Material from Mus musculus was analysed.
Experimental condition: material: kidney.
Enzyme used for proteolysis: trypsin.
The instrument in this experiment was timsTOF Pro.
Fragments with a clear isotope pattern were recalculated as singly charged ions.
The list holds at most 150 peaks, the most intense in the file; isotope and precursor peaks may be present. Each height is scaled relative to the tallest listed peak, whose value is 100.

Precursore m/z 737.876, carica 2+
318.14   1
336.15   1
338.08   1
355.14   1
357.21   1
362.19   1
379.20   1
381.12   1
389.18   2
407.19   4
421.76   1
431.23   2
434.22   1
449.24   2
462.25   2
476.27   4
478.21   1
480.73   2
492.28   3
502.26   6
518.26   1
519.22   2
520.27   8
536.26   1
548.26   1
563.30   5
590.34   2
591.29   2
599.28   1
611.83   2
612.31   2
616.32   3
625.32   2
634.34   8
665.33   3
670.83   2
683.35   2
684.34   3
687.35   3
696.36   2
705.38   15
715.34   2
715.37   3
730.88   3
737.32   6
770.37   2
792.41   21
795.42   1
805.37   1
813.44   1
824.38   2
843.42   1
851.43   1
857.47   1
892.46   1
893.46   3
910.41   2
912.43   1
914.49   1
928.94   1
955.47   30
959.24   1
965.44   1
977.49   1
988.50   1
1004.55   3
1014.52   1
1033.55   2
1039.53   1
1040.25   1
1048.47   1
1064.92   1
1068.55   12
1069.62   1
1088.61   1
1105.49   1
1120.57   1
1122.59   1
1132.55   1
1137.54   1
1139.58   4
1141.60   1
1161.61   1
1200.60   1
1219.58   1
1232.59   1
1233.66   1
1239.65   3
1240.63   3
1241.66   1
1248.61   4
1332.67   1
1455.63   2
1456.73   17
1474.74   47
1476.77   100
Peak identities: 318.14 b3-H2O, 336.15 b3, 357.21 int ATAL, 389.18 b4-H2O, 407.19 b4, 449.24 int TALY, 476.27 y3, 492.28 a5, 502.26 b5-H2O, 520.27 b5, 563.30 y4, 591.29 b11-H2O 2+, 612.31 y11-NH3 2+, 616.32 y5-H2O, 634.34 y5, 665.33 b6-H2O, 683.35 b6, 705.38 y6, 770.37 b7, 792.41 y7, 912.43 b9, 955.47 y8, 1068.55 y9, 1139.58 y10, 1474.74 precursor
Putative peptide: YATALYSAASK[Lactyl]EK (confidence 0.90)
PTMs: lactylation on K11
Theoretical neutral mass: 1473.7351 Da
Explained intensity: 47%
Cleavages seen: 8 of 12
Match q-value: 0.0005
Protein match: ATP synthase peripheral stalk subunit OSCP, mitochondrial (Atp5po, Q9DB20)
Position in protein: 41-53
Organism: Mus musculus
Observed mass: 1473.737 Da
Order not fixed by the main ion series: Y1-T3, K11-K13